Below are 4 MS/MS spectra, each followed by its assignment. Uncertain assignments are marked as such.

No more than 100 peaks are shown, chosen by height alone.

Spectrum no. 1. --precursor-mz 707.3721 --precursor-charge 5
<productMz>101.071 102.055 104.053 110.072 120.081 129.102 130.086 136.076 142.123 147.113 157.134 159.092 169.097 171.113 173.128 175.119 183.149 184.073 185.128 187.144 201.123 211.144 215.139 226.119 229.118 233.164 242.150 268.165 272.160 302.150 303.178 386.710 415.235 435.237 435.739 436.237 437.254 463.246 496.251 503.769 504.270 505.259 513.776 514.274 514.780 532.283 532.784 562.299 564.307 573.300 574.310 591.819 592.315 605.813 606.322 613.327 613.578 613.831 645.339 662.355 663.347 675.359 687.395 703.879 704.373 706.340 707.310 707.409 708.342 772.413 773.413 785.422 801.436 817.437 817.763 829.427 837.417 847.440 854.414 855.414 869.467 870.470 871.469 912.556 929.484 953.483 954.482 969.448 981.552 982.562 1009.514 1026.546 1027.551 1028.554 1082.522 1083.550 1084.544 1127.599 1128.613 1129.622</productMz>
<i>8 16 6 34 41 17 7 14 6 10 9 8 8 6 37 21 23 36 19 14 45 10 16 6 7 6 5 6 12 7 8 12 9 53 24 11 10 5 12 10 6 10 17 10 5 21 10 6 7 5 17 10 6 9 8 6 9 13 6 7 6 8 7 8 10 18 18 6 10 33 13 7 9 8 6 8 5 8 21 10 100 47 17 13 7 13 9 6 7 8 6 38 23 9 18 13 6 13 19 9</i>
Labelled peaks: {"175.119": "y1+ +R", "437.254": "y3+ +YV", "574.310": "y4+ +H", "687.395": "y5+ +L", "801.436": "y6+ +N", "929.484": "y7+ +Q", "1026.546": "y8+ +P", "513.776": "y8++", "1127.599": "y9+ +T", "564.307": "y9++", "463.246": "y11+++ +FL", "1128.613": "y19++", "817.437": "y21+++ +PP", "215.139": "b2+ +LT", "272.160": "b3+ +G", "496.251": "b5+ +SH", "854.414": "b8+ +PFN", "953.483": "b9+ +V", "1082.522": "b10+ +E", "1009.514": "y8-NH3+", "505.259": "y8-NH3++", "829.427": "b16-NH3++", "187.144": "a2+", "101.071": "immonium Q", "102.055": "immonium E", "110.072": "immonium H", "120.081": "immonium F", "136.076": "immonium Y", "514.274": "y8++ 13C", "514.780": "y8++ 13C2", "855.414": "b8+ 13C", "954.482": "b9+ 13C", "1027.551": "y8+ 13C", "1028.554": "y8+ 13C2"}
ID: LTGSHPFNVEPPLTALFEHGFLTPQNLHYVR isolated at M+1
Est. probability: 0.99
Molecular formula: C165H243N43O44
Backbone bonds with an ion: 16 of 30
Taxon: Neurospora crassa
Neutral mass: 3531.824 Da (M+1 peak)
Order not shown by the fragments: L1-T2, S4-H5, P6-N8, L13-G20, F21-L22, Y29-V30

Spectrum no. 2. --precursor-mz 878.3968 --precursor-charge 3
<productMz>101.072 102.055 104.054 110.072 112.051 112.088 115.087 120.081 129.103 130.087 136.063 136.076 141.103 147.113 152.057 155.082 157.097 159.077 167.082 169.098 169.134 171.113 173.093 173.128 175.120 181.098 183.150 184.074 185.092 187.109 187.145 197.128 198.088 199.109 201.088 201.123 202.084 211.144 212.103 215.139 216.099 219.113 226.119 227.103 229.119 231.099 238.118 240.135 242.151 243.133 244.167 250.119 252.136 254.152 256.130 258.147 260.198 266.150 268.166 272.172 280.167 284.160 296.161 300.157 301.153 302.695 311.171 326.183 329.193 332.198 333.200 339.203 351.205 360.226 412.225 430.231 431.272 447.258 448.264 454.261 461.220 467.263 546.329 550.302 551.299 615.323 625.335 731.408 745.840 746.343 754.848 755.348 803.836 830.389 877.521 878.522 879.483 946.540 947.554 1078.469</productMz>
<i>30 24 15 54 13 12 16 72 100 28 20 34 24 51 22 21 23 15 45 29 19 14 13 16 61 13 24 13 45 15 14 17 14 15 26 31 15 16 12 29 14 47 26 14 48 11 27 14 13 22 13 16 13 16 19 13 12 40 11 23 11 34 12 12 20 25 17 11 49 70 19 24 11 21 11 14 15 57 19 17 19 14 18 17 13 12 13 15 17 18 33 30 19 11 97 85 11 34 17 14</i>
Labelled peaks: no assignments
ID: unidentified
Neutral mass: 2632.169 Da

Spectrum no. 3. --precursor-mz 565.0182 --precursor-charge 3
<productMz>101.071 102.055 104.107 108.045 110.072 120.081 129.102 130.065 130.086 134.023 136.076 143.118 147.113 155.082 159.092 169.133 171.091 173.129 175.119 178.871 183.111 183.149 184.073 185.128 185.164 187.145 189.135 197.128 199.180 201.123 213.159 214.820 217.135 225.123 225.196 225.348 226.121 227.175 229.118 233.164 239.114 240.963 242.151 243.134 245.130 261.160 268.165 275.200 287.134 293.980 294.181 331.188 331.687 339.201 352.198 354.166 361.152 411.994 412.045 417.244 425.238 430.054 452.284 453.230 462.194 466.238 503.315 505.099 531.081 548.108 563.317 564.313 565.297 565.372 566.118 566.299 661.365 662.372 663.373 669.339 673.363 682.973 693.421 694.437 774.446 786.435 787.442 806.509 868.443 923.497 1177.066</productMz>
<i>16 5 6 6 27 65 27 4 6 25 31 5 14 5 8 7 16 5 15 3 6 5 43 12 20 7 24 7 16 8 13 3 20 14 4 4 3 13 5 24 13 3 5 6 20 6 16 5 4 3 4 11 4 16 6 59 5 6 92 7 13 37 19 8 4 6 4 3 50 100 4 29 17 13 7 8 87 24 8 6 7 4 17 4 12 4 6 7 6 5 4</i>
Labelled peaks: {"175.119": "y1+ +R", "417.244": "y3+ +ID[+14.0157]", "661.365": "y5+ +PF", "331.188": "y5++", "774.446": "y6+ +I", "227.175": "b2+ +IL", "452.284": "b4+ +QP", "693.421": "b7+ +GLA", "806.509": "b8+ +I", "287.134": "y2-NH3+", "199.180": "a2+", "242.151": "int. GLA", "268.165": "int. PGL", "339.201": "int. LQP", "565.372": "int. PGLAIL", "101.071": "immonium Q", "120.081": "immonium F", "331.687": "y5++ 13C", "662.372": "y5+ 13C", "663.373": "y5+ 13C2"}
ID: ILQPGLAILIPFID[+14.0157]R
Est. probability: 0.75
Competing matches: ILQPGLAILIPFIDR[+14.0157] [0.10]
Same sequence; the site is what is uncertain.
Taxon: Neurospora crassa
Neutral mass: 1692.033 Da

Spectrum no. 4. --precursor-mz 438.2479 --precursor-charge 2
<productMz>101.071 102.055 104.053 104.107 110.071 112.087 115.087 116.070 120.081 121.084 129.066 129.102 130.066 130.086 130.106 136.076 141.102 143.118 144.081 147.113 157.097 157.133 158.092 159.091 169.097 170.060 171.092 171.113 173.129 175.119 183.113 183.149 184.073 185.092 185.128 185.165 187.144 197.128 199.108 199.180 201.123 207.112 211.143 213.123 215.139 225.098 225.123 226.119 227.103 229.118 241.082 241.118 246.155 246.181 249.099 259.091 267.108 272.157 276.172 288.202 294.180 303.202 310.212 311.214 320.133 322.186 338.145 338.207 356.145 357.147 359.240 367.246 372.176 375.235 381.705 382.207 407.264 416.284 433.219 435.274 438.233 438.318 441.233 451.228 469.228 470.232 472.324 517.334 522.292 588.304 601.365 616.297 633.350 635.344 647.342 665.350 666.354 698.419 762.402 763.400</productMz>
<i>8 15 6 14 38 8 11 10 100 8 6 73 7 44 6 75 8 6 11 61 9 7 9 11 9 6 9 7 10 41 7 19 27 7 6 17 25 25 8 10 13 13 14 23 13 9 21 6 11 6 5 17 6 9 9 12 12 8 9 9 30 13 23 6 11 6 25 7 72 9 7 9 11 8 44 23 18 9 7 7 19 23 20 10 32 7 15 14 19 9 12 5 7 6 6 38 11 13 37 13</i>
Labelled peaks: {"147.113": "y1+ +K", "294.180": "y2+ +F", "407.264": "y3+ +L", "522.292": "y4+ +D", "665.350": "y5+ +E[+14.0157]", "762.402": "y6+ +P", "381.705": "y6++", "211.143": "b2+ +LP", "469.228": "b4+ +E[+14.0157]D", "129.102": "y1-H2O+", "130.086": "y1-NH3+", "276.172": "y2-H2O+", "647.342": "y5-H2O+", "183.149": "a2+", "441.233": "a4+", "356.145": "int. PE[+14.0157]D", "372.176": "int. E[+14.0157]DL", "616.297": "int. PE[+14.0157]DLF", "120.081": "immonium F", "121.084": "immonium F 13C", "130.106": "y1-H2O+ 13C", "357.147": "int. PE[+14.0157]D 13C", "382.207": "y6++ 13C", "470.232": "b4+ 13C", "666.354": "y5+ 13C", "763.400": "y6+ 13C"}
ID: LPE[+14.0157]DLFK
Est. probability: 0.90
Molecular formula: C42H66N8O12
Mass error: +1.4 ppm
Backbone bonds with an ion: 6 of 6
Taxon: Neurospora crassa
Neutral mass: 874.481 Da
Order not shown by the fragments: none

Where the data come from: The sample comes from Neurospora crassa. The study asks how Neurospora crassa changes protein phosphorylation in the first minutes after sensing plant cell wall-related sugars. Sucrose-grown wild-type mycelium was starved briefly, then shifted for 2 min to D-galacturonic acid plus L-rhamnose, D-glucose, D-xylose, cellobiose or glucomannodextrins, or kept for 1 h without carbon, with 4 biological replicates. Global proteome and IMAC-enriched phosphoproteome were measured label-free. The proteins had been digested by trypsin. Instrument of acquisition: Q Exactive.